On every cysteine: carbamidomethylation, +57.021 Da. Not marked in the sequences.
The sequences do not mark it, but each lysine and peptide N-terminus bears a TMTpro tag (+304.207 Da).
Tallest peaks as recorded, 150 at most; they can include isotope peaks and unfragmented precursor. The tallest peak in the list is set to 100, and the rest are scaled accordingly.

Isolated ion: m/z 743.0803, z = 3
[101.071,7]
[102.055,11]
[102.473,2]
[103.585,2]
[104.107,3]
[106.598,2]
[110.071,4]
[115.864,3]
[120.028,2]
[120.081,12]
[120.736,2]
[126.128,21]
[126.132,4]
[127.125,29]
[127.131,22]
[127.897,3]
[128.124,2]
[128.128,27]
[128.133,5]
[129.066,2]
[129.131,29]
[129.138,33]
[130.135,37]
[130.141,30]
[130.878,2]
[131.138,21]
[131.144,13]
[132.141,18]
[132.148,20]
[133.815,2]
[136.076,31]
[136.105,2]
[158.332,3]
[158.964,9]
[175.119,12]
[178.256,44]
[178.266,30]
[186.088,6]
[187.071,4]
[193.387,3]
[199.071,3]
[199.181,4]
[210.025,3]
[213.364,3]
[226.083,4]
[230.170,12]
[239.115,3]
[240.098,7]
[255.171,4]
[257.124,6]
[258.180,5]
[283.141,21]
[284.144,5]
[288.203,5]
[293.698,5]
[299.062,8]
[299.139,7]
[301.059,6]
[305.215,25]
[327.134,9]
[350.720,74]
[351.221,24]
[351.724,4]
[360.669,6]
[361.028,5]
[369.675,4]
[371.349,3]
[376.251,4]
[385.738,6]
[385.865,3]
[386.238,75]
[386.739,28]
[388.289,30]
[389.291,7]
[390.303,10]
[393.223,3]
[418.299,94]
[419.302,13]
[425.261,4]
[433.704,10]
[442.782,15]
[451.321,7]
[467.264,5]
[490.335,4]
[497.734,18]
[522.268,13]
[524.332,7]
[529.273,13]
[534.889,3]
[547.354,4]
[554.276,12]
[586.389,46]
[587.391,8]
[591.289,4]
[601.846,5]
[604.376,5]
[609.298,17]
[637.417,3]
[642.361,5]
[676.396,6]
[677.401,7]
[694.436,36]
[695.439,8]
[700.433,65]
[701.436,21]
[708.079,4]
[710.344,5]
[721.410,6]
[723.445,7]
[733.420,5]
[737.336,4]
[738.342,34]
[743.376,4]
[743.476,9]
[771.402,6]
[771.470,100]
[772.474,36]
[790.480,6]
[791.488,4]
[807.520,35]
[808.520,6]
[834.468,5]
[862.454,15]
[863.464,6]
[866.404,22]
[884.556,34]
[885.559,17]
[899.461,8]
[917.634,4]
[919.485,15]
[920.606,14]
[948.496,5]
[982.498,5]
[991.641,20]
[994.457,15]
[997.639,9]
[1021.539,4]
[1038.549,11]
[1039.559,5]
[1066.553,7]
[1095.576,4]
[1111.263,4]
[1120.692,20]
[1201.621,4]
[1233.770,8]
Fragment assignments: 101.071 [Q immonium] | 102.055 [E immonium] | 110.071 [H immonium] | 126.128 [reporter] | 126.132 [reporter] | 127.125 [reporter] | 127.131 [reporter] | 128.124 [reporter] | 128.128 [reporter] | 128.133 [reporter] | 129.131 [reporter] | 129.138 [reporter] | 130.135 [reporter] | 130.141 [reporter] | 131.138 [reporter] | 131.144 [reporter] | 132.141 [reporter] | 132.148 [reporter] | 175.119 [y1] | 288.203 [y2] | 305.215 [intact tag] | 425.261 [y3] | 522.268 [b2] | 524.332 [y4] | 591.289 [b3-H2O] | 609.298 [b3] | 637.417 [y5] | 694.436 [y6] | 695.439 [y6 isotope] | 710.344 [a4] | 738.342 [b4] | 807.520 [y7] | 808.520 [y7 isotope] | 866.404 [b5] | 920.606 [y8] | 991.641 [y9] | 994.457 [b6] | 1120.692 [y10] | 1233.770 [y11]
Top candidate: GCSEQQLEAILGIVHLR
Posterior probability: 0.99
Share of listed intensity explained: 33%
Source protein: ATP-binding cassette sub-family D member 1 (Abcd1, P48410)
Location: 570-586
Order taken from the database: G1-C2

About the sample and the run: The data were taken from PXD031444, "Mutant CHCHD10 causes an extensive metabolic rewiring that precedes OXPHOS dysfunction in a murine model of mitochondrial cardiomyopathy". The sample originates from Mus musculus. Sample conditions: material: heart. Protein digestion was performed with trypsin. Acquisition: HCD on Orbitrap Fusion Lumos.